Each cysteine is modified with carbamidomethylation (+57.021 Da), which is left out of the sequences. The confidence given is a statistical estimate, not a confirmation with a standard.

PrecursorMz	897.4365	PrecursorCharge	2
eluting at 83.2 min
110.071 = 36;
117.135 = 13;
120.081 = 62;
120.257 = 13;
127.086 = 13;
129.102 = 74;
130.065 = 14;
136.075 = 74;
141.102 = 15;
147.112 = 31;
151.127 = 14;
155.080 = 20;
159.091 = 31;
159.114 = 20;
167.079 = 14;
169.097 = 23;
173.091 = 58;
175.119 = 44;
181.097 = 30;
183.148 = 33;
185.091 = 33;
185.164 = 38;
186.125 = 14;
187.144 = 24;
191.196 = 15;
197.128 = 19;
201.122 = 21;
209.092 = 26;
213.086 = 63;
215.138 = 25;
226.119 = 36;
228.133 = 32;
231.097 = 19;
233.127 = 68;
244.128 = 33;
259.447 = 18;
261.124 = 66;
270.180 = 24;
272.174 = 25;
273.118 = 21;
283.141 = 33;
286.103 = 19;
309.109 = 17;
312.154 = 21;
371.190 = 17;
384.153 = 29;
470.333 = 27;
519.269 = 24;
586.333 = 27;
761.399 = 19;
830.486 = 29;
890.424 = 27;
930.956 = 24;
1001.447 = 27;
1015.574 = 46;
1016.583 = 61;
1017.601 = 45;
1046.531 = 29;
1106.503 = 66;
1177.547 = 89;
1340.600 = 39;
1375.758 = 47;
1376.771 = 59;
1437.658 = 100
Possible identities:
  LGVSPYASEEEIWASR | 0.99
Mods: none
Calculated mass: 1792.8632 Da
Precursor error: -2.6 ppm
Bond coverage: 9 of 15
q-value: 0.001
Protein: Protein CHAPERONE-LIKE PROTEIN OF POR1, chloroplastic (CPP1, Q9FN50)
Taxon: Arabidopsis thaliana
Precursor neutral mass: 1792.858 Da
Assignments: 136.075 -> immonium Y, 159.091 -> immonium W, 175.119 -> y1, 226.119 -> internal GVS-18, 244.128 -> internal GVS, 270.180 -> b3, 519.269 -> y4, 761.399 -> y6, 890.424 -> y7, 1106.503 -> y9, 1177.547 -> y10, 1340.600 -> y11, 1437.658 -> y12

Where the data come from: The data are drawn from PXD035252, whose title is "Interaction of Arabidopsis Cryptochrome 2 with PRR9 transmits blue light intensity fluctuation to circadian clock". Sampled organism(s): Arabidopsis thaliana. Two-week-old PRR9:PRR9-GFP seedlings, 5 h blue light; GFP-Trap immunoprecipitation, on-bead trypsin digestion; 20 cm EASY-Spray C18 nanoLC, 75 min gradient; Orbitrap Fusion Lumos DDA with HCD; Proteome Discoverer 2.4 with phosphorylation as variable modification. Recorded for this sample: genotype: PRR9:PRR9-GFP transgenic; material: seedlings; treatment: blue light 40 µmol m-2 s-1; time: 5 h blue light from ZT0 (ZT5); medium: MS medium with 3% sucrose; extract: GFP-Trap immunoprecipitation of PRR9-GFP, on-bead trypsin digest. The enzyme used for digestion was trypsin. Fragmentation was carried out by HCD, with Orbitrap Fusion Lumos as the instrument.